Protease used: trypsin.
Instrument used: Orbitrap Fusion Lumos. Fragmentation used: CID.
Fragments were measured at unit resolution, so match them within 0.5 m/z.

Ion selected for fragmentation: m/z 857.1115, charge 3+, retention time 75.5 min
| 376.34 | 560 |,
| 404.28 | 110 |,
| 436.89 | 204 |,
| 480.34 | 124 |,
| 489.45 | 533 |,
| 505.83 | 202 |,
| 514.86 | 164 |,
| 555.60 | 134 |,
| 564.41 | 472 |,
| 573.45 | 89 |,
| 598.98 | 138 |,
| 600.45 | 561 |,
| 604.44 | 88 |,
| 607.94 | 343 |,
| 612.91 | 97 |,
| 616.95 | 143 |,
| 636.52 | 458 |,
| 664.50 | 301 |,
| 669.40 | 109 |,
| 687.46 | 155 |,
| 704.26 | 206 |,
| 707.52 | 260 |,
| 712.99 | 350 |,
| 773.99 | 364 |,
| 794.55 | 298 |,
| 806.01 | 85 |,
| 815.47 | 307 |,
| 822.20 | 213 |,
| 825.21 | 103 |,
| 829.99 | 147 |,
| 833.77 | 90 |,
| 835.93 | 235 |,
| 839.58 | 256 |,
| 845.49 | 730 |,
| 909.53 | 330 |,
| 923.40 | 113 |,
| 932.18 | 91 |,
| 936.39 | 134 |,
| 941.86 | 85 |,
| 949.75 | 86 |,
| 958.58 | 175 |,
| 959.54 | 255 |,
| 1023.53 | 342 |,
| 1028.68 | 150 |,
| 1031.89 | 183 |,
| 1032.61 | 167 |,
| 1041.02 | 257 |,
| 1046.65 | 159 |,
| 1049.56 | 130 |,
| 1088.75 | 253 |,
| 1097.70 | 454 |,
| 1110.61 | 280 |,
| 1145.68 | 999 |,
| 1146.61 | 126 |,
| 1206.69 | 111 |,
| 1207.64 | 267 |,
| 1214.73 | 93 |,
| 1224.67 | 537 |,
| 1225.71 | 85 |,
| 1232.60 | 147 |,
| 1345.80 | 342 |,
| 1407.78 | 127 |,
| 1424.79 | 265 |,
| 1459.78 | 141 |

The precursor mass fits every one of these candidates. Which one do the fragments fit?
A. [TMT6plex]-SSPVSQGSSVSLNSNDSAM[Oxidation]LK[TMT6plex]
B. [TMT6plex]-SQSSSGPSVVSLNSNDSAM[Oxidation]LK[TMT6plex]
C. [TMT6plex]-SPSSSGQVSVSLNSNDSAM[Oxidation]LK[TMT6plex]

The answer is A, [TMT6plex]-SSPVSQGSSVSLNSNDSAM[Oxidation]LK[TMT6plex].

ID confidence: very strong
Peak labels: 1145.68 -> b10; 600.45 -> b4; 376.34 -> y1; 1224.67 -> y9; 489.45 -> y2; 564.41 -> b10-18(2+); 636.52 -> y3; 1097.70 -> b20(2+); 773.99 -> b14(2+); 712.99 -> y11(2+); 607.94 -> b11-18(2+); 1023.53 -> y7; 1345.80 -> b12; 909.53 -> y6; 815.47 -> b6; 664.50 -> b12-18(2+); 794.55 -> y5; 1110.61 -> y8; 1207.64 -> y9-17; 1424.79 -> y11; 707.52 -> y4; 1041.02 -> b19(2+); 959.54 -> b8; 1088.75 -> b20-18(2+); 822.20 -> b15-18(2+); 958.58 -> b18-18(2+); 1046.65 -> b9; 687.46 -> b5; 1028.68 -> b9-18; 1232.60 -> b11; 616.95 -> b11(2+); 1459.78 -> b13; 1407.78 -> y11-17; 1146.61 -> b10 iso1; 1206.69 -> y9-18; 404.28 -> b2; 669.40 -> y10(2+) or b5-18; 612.91 -> y9(2+); 932.18 -> b17(2+); 573.45 -> b10(2+); 806.01 -> y13(2+); 1225.71 -> y9 iso1